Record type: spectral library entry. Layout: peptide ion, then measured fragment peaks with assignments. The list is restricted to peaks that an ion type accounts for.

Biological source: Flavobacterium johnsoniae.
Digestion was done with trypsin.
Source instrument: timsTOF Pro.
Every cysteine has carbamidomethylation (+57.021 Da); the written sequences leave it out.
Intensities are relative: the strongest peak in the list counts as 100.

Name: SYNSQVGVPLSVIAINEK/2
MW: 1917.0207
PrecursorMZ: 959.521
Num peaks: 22
285.1526 7 internal QVG
373.1672 6 y3-17
390.1979 17 y3
503.2815 18 y4
574.3182 17 y5
581.3622 11 internal PLSVIA
651.3047 5 a6
661.2991 10 b6-18
662.2893 7 b6-17
679.3005 50 b6
687.4095 7 y6
733.9369 7 y14(2+)
736.3245 32 b7
786.4818 7 y7
807.3997 7 a8
817.3945 8 b8-18
818.3636 20 b8-17
835.3904 60 b8
1083.6465 100 y10
1182.7014 8 y11
1239.7289 31 y12
1918.0128 82 parent
Confidence in the match: confident, 99%

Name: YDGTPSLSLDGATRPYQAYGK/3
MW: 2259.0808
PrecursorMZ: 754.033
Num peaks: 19
251.1015 2 a2
279.0964 10 b2
336.1167 6 b3
349.1886 1 y3-18
419.1538 7 b4-18
437.1649 14 b4
498.2927 1 internal PSLSL
663.8233 1 y12(2+)
664.3253 2 y12(2+) isotope
734.3359 1 b7
826.4011 3 y7
903.9667 2 y17-17(2+)
962.9933 1 y18(2+)
1083.5535 1 y9
1639.8578 6 y15
1726.8687 6 y16
1823.9285 100 y17
1982.0028 24 y19
2097.0403 21 y20
Confidence in the match: confident, 99%

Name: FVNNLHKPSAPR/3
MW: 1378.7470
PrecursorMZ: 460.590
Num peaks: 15
255.1450 8 y2-17
264.1518 9 y5(2+)
272.1709 42 y2
365.1929 5 internal NLH
430.2494 6 y4
527.2916 100 y5
558.7964 10 y10-17(2+)
571.2799 6 b5-17
588.3232 5 b5
608.3326 17 y11-17(2+)
655.3878 12 y6
792.4437 49 y7
835.4496 5 b7-18
905.5338 3 y8
1133.6144 45 y10
Confidence in the match: confident, 99%

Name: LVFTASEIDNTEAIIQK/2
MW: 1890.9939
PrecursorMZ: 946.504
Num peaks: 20
258.1444 29 y2-17
388.2576 100 y3
461.2802 12 b4
504.3235 10 a5
514.3046 11 b5-18
532.3169 28 b5
572.3755 37 y5
619.3408 19 b6
730.3879 59 b7-18
748.3927 26 b7
766.9023 16 y14(2+)
843.4462 7 b8-18
861.4831 37 b8
937.9836 6 parent-17(2+)
976.4996 7 b9
1014.5040 14 y9-17
1031.5416 42 y9
1144.6145 29 y10
1360.7017 10 y12
1532.7690 7 y14
Confidence in the match: confident, 99%